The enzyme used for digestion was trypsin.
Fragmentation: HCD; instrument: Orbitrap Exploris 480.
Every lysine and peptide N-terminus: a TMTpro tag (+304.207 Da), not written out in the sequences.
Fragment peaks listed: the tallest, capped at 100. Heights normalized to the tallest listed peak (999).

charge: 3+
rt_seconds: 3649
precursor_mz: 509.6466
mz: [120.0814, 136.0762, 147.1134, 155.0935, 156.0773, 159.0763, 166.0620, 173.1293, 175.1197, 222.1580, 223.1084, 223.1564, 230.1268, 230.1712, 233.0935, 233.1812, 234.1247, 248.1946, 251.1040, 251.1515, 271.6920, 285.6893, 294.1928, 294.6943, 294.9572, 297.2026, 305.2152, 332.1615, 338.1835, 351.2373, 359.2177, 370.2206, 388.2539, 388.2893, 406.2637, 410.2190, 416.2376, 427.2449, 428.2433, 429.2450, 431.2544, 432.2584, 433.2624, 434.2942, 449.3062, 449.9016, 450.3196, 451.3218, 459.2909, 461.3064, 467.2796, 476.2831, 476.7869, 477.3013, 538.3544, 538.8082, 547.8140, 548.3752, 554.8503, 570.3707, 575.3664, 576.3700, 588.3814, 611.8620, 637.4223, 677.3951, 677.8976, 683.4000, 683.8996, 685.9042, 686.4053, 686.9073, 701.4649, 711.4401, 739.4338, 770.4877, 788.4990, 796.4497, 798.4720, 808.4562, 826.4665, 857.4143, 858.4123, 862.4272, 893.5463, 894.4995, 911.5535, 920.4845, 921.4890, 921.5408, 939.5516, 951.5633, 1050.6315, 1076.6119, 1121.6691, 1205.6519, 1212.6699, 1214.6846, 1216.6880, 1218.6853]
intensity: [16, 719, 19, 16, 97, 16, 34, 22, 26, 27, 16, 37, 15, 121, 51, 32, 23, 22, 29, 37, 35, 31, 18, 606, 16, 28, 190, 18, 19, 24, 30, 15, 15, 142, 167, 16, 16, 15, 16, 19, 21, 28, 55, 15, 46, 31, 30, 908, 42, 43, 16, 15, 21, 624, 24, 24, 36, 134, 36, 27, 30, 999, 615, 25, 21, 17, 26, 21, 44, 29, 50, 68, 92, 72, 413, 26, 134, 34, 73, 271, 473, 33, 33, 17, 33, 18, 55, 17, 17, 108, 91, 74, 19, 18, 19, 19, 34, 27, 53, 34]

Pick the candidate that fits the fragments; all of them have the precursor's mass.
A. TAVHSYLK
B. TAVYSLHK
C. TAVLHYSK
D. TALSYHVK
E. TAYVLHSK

The answer is B.

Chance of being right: 99%
Peak annotations: 451.3218 y1+; 588.3814 y2+; 294.6943 y2++; 701.4649 y3+; 351.2373 y3++; 788.4990 y4+; 951.5633 y5+; 476.2831 y5++; 1050.6315 y6+; 1121.6691 y7+; 406.2637 b1+; 477.3013 b2+; 576.3700 b3+; 739.4338 b4+; 826.4665 b5+; 939.5516 b6+; 1076.6119 b7+; 538.8082 b7++; 434.2942 y1-NH3+; 570.3707 y2-H2O+; 770.4877 y4-H2O+; 467.2796 y5-H2O++; 459.2909 b2-H2O+; 808.4562 b5-H2O+; 921.5408 b6-H2O+; 449.3062 a2+; 548.3752 a3+; 711.4401 a4+; 798.4720 a5+; 911.5535 a6+; 223.1084 int YS-CO; 223.1564 int LH-CO; 233.0935 int YS-H2O; 251.1040 int YS; 251.1515 int LH; 338.1835 int SLH; 136.0762 imm. Y; 305.2152 cleaved tag